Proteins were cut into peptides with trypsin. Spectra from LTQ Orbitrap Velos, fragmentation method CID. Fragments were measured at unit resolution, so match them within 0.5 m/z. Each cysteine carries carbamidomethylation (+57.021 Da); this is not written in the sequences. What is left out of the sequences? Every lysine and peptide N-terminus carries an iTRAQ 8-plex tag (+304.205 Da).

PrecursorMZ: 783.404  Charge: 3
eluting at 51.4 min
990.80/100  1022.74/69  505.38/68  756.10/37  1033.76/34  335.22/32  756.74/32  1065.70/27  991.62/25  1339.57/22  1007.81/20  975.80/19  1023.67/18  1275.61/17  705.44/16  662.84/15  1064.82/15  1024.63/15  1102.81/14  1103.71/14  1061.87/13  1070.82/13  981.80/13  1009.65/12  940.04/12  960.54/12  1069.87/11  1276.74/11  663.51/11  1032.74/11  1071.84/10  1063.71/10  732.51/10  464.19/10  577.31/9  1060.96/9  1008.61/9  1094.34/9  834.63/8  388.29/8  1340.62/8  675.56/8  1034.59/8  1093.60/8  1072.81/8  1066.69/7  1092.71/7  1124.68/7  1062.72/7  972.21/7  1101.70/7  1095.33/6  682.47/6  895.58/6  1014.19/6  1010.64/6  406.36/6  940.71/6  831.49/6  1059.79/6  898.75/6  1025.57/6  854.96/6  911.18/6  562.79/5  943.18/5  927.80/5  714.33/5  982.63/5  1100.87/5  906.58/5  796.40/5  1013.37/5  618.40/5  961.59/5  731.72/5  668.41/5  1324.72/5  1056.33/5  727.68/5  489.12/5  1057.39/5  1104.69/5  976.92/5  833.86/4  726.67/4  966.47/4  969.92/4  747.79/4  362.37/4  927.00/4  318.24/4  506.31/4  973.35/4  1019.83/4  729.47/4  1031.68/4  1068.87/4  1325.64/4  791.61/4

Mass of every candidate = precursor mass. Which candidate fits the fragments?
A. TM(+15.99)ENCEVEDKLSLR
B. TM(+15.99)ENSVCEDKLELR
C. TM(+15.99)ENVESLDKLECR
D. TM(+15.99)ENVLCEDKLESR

C (TM(+15.99)ENVESLDKLECR).

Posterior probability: 0.99
Ions assigned:
335.22: y2
406.36: b1
464.19: y3
505.38: y5^2
577.31: y4
662.84: y8^2
682.47: b3
727.68: y9^2
796.40: b4
895.58: b5
898.75: y12^2
943.18: b11^2
972.21: y13^2
1007.81: b12^2
1009.65: y5
1010.64: y5 isotope
1124.68: y6
1324.72: y8
1325.64: y8 isotope
1339.57: b9
1340.62: b9 isotope